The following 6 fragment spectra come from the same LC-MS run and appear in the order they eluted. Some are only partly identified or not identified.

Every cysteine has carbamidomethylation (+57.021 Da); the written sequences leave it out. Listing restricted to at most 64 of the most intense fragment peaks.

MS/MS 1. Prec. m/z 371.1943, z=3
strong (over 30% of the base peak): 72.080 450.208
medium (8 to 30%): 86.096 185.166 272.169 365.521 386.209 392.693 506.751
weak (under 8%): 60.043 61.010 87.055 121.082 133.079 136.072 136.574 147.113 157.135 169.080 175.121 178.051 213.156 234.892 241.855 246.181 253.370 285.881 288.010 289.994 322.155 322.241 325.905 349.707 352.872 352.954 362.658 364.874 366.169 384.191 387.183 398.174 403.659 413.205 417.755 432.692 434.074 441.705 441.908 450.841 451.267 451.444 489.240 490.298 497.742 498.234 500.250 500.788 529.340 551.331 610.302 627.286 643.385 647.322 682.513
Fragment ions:
Imm-V 72.080
Imm-L/I 86.096
Imm-N 87.055
y1 175.121
a2 185.166
b2 213.156
y2 272.169
p-NH3 3+ 365.521
y3 386.209
y6 2+ 392.693
y7-NH3 2+ 441.705
y7 2+ 450.208
y8-H2O 2+ 497.742
y8-NH3 2+ 498.234
y4 500.250
y8 2+ 506.751
y5 647.322
Candidate peptides:
* VIDHFNNPR 99%

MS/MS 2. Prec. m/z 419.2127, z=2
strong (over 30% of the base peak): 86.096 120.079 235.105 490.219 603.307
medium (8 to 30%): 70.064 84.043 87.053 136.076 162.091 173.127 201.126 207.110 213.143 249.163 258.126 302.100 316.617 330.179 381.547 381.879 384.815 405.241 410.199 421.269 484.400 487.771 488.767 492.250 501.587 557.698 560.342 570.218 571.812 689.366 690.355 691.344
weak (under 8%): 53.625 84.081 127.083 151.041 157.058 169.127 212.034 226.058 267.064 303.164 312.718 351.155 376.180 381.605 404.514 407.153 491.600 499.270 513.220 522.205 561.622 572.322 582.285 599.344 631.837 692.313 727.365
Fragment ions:
Imm-E-H2O 84.043
Imm-L/I 86.096
Imm-F 120.079
a2 207.110
b2 235.105
b3-H2O 330.179
p-H2O 2+ 410.199
y4 490.219
y5 603.307
y6 690.355
Candidate peptides:
* FSLGEER 70%

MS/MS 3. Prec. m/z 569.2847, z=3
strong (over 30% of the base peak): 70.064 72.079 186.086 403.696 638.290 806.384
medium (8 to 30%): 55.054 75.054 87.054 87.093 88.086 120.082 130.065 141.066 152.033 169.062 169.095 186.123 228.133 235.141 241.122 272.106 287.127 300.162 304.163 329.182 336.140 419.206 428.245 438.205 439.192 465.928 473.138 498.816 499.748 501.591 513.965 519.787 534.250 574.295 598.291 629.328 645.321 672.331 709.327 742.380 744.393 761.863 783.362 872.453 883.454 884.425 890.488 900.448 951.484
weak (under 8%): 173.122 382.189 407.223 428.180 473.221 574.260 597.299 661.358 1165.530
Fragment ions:
Imm-P 70.064
Imm-V 72.079
Imm-N 87.054
b2-NH3 169.062
internal-PA 169.095
b2 186.086
internal-LN 228.133
internal-TLN 329.182
y8 2+ 403.696
b4 473.221
b5 574.260
y6-CH4SO 574.295
y6 638.290
y7 709.327
y8-CH4SO 742.380
y8 806.384
b8 900.448
Candidate peptides:
* GQTWTLNVPAGTSM[Oxidation]AR 90%

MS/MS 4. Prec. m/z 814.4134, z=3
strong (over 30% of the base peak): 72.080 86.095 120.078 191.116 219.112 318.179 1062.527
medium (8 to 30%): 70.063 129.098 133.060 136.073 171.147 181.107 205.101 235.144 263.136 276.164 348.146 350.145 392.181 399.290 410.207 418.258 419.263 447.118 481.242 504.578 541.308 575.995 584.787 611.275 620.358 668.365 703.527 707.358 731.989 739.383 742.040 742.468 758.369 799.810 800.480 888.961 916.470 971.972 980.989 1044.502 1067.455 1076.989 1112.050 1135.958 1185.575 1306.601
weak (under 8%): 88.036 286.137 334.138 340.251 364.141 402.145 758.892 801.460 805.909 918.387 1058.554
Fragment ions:
Imm-V 72.080
Imm-L/I 86.095
Imm-F 120.078
Imm-Y 136.073
a2 191.116
b2 219.112
b3 318.179
internal-EGF 334.138
internal-VYE 392.181
internal-FVY 410.207
y4 418.258
b4 481.242
y10-NH3 2+ 584.787
y12 2+ 707.358
y14-NH3 2+ 805.909
y16 2+ 916.470
y17-H2O 2+ 971.972
y17 2+ 980.989
y18 2+ 1062.527
y19 2+ 1112.050
y10 1185.575
Candidate peptides:
* AFVYEGFLTDLECDHLISLAK 90%

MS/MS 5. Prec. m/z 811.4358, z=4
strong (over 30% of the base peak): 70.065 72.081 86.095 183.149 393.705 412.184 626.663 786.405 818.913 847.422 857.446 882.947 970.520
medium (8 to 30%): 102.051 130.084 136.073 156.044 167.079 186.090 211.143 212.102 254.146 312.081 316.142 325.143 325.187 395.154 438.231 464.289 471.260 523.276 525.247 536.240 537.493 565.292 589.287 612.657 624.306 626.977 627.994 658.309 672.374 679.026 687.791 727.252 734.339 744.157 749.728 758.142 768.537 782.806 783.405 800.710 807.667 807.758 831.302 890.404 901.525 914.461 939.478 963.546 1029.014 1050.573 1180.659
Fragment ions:
Imm-P 70.065
Imm-V 72.081
Imm-L/I 86.095
Imm-Y 136.073
internal-PL-CO 183.149
internal-PL 211.143
b2 212.102
internal-NPL 325.187
y7 2+ 393.705
b4-NH3 395.154
b4 412.184
b15 2+ 783.405
y7 786.405
b16 2+ 818.913
b17 2+ 847.422
y8 857.446
b18 2+ 882.947
b19 2+ 939.478
y9 970.520
b10 1050.573
y11 1180.659
Candidate peptides:
* NPEALVLEAIHSAGYAGALANPLLAPESAINR 90%

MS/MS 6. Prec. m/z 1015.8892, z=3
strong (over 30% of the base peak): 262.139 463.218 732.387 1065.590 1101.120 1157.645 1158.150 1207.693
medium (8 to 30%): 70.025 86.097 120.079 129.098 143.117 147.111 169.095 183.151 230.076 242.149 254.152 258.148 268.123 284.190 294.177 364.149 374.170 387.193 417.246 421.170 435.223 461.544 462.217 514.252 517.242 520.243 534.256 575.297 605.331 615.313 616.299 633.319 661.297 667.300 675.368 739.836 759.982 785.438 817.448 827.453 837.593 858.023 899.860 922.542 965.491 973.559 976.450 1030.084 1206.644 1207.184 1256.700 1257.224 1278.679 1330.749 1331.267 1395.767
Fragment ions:
Imm-L/I 86.097
Imm-F 120.079
a2 143.117
y1 147.111
b3 258.148
y2 262.139
internal-SEF 364.149
b4 387.193
y4 462.217
internal-SEFV 463.218
b5 534.256
y5 575.297
a6 605.331
b6-H2O 615.313
b6 633.319
b7 732.387
y7 785.438
b8-H2O 827.453
y18 2+ 1030.084
y19 2+ 1065.590
y20 2+ 1101.120
y21 2+ 1157.645
y21 2+ 13C 1158.150
y22 2+ 1207.184
y23 2+ 1256.700
Candidate peptides:
* GISEFVVLAADTEPLEILLHLPLLAEDK 90%

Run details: The sample was prepared from Morus alba. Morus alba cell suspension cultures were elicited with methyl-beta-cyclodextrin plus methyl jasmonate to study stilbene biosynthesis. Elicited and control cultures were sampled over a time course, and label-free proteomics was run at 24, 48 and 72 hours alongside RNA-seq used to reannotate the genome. Sample conditions: material: suspension culture cells; extract: total protein, phenol extraction, tryptic digest. Protease: trypsin. The peptide ions were fragmented by CID; the mass spectrometer was 6550 iFunnel Q-TOF LC/MS.